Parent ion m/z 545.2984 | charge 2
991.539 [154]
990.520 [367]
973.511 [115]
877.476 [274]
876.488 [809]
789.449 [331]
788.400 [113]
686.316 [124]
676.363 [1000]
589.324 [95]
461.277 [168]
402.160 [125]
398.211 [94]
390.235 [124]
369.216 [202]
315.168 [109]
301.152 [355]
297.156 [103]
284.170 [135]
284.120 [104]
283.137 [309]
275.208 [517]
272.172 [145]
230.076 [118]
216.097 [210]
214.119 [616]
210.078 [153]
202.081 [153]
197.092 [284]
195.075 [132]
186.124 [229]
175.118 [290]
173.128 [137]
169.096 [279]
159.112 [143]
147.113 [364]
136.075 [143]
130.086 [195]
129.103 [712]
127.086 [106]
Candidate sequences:
1) VNSLSQADKK	0.99
Calculated mass: 1088.5826 Da; Precursor mass error: -0.3 ppm; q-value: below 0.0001; Measured neutral mass: 1088.582 Da; Residues the ladder does not order: S5-Q6
Peaks accounted for:
y1 +K 147.113
y2 +K 275.208
y3 +D 390.235
y4 +A 461.277
y6 +SQ 676.363
y7 +L 789.449
y8 +S 876.488
y9 +N 990.520
b2 +VN 214.119
b3 +S 301.152
y1-H2O 129.103
y1-NH3 130.086
b2-NH3 197.092
b3-H2O 283.137
a2 186.124
int. NS 202.081
int. SQ 216.097
int. NSL-H2O 297.156
int. NSL 315.168
int. SQAD 402.160

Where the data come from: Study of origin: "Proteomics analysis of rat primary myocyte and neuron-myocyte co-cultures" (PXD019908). Source species: Rattus norvegicus. The peptides come from proteins digested with trypsin. The mass spectrometer was Q Exactive.